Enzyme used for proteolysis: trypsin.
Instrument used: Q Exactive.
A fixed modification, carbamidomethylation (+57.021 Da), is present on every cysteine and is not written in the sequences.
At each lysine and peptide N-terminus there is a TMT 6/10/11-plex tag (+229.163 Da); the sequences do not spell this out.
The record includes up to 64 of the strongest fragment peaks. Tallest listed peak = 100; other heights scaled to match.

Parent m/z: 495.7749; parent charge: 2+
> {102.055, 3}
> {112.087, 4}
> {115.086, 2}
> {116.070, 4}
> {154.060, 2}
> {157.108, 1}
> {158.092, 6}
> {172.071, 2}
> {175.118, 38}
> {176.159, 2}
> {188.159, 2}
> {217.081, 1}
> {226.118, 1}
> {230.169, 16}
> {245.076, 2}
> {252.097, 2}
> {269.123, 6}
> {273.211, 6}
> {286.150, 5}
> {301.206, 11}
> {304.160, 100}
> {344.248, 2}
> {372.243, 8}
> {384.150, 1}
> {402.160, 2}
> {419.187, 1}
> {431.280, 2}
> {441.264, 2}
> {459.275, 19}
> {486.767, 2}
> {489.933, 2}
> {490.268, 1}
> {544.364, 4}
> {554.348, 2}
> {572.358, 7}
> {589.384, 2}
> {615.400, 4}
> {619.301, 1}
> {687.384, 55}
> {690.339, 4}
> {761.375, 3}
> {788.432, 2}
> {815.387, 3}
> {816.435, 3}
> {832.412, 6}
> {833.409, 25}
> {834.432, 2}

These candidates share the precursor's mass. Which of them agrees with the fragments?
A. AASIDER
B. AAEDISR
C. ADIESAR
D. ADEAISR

AASIDER (A). Matched ions (b and y): 10 for A, 7 for B, 4 for C and 4 for D.

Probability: 99%
Annotated peaks: 175.118 (y(1)+); 304.160 (y(2)+); 419.187 (y(3)+); 619.301 (y(5)+); 690.339 (y(6)+); 301.206 (b(1)+); 372.243 (b(2)+); 459.275 (b(3)+); 572.358 (b(4)+); 687.384 (b(5)+); 157.108 (y(1)-H2O+); 158.092 (y(1)-NH3+); 286.150 (y(2)-H2O+); 402.160 (y(3)-NH3+); 441.264 (b(3)-H2O+); 554.348 (b(4)-H2O+); 273.211 (a(1)+); 344.248 (a(2)+); 431.280 (a(3)+); 544.364 (a(4)+); 486.767 (prec-H2O++); 217.081 (internal DE-CO); 245.076 (internal DE); 102.055 (E immonium); 112.087 (R-NH3 immonium); 230.169 (whole tag)